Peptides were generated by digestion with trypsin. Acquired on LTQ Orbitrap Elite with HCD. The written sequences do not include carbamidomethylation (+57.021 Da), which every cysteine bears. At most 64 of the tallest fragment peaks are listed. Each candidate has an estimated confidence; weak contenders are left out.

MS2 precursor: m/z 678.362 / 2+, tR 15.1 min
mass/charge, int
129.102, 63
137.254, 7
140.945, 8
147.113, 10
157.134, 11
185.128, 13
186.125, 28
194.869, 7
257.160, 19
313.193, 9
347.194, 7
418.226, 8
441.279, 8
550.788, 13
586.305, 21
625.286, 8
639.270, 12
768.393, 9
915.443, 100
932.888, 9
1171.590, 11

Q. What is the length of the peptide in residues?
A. 14 amino acid residues.

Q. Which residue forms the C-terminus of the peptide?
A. Lysine, i.e. K.

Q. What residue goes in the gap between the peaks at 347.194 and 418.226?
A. The gap comes to 71.032. The residue that fits is alanine (A), residue mass 71.037.

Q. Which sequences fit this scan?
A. LAAGKPDDVAAAEK
Estimated probability: 99%

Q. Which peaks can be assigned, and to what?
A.
129.102  y1-H2O
147.113  y1
157.134  a2
185.128  b2
186.125  internal GK
257.160  internal AGK
313.193  b4
347.194  y3
418.226  y4
441.279  b5
550.788  y11^2
586.305  y12^2
768.393  b8
915.443  y9
1171.590  y12

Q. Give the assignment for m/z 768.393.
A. What appears at m/z 768.393 is b8, namely the first 8 residues (LAAGKPDD), charge 1+.